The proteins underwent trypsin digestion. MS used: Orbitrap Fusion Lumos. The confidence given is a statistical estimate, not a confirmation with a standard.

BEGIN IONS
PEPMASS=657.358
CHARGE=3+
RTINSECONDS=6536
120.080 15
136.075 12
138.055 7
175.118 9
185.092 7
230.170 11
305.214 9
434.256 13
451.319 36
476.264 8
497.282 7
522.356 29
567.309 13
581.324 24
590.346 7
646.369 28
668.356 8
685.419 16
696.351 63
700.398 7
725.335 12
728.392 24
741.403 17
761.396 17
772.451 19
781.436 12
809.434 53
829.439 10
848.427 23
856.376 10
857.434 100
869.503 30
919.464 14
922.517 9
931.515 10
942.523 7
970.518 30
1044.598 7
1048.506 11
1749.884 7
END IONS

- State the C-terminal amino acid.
  K, that is, lysine.

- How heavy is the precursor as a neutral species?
  1969.052 Da. Working: subtract the proton mass 1.00728 from the m/z, then multiply by 3.

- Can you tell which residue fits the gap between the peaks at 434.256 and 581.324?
  Peak-to-peak difference 147.068; matches phenylalanine (F), residue mass 147.068.

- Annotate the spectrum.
  y1 +K[TMTpro] 451.319 | y2 +A 522.356 | y3 +Y 685.419 | y4 +S 772.451 | y5 +P 869.503 | b1 +[TMTpro]-E 434.256 | b2 +F 581.324 | b3 +F 728.392 | b4 +E 857.434 | b5 +I 970.518 | a3 700.398 | a4 829.439 | a5 942.523 | PS internal 185.092 | imm F 120.080 | imm Y 136.075 | cleaved tag 305.214

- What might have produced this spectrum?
  [TMTpro]-EFFEIMPSYAK[TMTpro], almost certain, 99%
Probable co-eluting peptide: [TMTpro]-FDEILEASDGIMVAR [z=3] - y1 175.118 | y4 476.264 | b2 567.309 | y6 646.369 | b3 696.351 | y7 761.396 | b4 809.434 | y8 848.427 | y9 919.464 | b5 922.517 | y10 1048.506